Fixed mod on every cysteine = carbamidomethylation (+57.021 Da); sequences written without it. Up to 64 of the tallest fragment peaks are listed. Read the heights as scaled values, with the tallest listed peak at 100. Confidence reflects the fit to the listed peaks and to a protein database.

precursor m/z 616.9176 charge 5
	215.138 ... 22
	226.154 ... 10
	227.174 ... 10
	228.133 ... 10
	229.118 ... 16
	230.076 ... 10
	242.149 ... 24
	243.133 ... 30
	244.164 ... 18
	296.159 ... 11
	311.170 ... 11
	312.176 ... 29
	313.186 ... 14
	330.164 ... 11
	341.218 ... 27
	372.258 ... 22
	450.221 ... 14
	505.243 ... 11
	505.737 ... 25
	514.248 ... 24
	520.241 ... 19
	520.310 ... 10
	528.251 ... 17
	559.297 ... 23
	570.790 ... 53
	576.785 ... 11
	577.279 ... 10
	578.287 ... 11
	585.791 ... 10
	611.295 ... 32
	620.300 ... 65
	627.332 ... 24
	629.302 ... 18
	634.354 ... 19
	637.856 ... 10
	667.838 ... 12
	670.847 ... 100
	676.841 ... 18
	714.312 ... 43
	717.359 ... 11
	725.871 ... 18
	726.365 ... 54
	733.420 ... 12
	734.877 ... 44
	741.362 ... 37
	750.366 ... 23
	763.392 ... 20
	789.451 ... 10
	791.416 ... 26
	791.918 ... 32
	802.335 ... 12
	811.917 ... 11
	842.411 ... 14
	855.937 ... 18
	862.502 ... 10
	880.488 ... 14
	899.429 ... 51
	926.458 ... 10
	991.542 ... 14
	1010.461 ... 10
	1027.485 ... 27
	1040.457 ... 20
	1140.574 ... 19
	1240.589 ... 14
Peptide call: QALESERNELSIELQSLLQGKGESEHR
Chance of being right: 0.99
Alternative assignments: none
Precursor error: -0.6 ppm
Source protein: Myosin-9 (MYH9, A0A671YF00)
Residues: 1232-1258
Species: Sparus aurata
Order not fixed by the main ion series: Q1-L3, E4-L10, G22-E23, S24-E25, H26-R27
Peak labels: 670.847 [y12^2+], 620.300 [b11-H2O^2+], 726.365 [y13-NH3^2+], 570.790 [y10^2+], 899.429 [y8], 734.877 [y13^2+], 714.312 [y6], 741.362 [b13-H2O^2+], 791.918 [y14^2+ iso1], 243.133 [LE internal], 312.176 [y2], 1027.485 [y9], 791.416 [y14^2+], 505.737 [y9-NH3^2+], 242.149 [LQ internal], 514.248 [y9^2+], 627.332 [y11^2+], 750.366 [b13^2+], 215.138 [LE-CO internal], 1040.457 [b9-NH3], 1140.574 [y10], 520.241 [b9-H2O^2+], 676.841 [b12-H2O^2+], 629.302 [b11^2+], 855.937 [y15^2+], 725.871 [y13-H2O^2+], 528.251 [y4], 313.186 [b3], 842.411 [y7], 450.221 [y8^2+], 1240.589 [b11-NH3], 505.243 [y9-H2O^2+], 330.164 [LES internal], 576.785 [b10-H2O^2+], 296.159 [b3-NH3], 227.174 [LL internal], 585.791 [b10^2+], 577.279 [b10-NH3^2+], 1010.461 [y9-NH3]

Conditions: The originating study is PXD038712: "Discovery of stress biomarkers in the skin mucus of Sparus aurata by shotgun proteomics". The origin of the sample is Sparus aurata. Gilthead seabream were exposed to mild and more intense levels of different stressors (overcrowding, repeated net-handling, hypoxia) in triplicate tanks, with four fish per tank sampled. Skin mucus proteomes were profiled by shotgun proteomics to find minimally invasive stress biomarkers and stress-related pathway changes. Proteins were digested with trypsin. Measurements were performed with Q Exactive as the instrument.